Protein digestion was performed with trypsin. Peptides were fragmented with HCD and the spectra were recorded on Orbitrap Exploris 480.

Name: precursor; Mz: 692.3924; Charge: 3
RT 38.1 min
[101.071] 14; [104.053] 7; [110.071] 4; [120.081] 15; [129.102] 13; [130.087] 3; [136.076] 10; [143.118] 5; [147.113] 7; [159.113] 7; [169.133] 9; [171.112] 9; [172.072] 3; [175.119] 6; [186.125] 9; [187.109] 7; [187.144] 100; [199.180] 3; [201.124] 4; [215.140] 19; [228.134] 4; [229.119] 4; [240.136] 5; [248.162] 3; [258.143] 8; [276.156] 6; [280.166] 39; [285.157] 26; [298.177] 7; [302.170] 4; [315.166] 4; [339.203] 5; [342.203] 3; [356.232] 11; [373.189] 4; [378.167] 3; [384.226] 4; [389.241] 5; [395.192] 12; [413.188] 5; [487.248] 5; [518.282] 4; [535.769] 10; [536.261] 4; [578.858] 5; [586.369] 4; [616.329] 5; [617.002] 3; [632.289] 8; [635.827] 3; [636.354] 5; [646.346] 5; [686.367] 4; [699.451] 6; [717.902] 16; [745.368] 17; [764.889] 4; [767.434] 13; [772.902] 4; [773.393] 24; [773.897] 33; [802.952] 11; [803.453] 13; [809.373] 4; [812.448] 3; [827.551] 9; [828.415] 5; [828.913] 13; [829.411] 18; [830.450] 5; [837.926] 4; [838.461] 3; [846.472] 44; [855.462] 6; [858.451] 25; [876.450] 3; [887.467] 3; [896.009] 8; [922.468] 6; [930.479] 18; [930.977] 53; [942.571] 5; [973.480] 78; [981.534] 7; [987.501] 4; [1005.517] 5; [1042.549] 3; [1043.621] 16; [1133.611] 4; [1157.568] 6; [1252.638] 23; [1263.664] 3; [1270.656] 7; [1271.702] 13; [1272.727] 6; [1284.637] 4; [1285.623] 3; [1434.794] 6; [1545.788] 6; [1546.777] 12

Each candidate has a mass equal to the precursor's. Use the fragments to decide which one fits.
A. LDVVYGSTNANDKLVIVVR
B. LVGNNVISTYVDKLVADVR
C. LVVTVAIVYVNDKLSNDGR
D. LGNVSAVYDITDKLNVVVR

Best fit: D
Count of matched b and y ions: 3 for A, 5 for B, 2 for C and 17 for D.

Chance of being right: 0.99
Ions assigned: 136.076 imm Y | 143.118 a2 | 171.112 b2 | 175.119 y1 | 240.136 int(VSA-H2O) | 258.143 int(VSA) | 285.157 b3 | 356.232 y3-NH3 | 378.167 int(VYD) | 384.226 b4 | 578.858 y10^2 | 586.369 y5 | 699.451 y6 | 717.902 y12^2 | 767.434 y13^2 | 802.952 y14^2 | 803.453 y14^2+i | 827.551 y7 | 846.472 y15^2 | 896.009 y16^2 | 942.571 y8 | 981.534 y18^2 | 1043.621 y9 | 1434.794 y12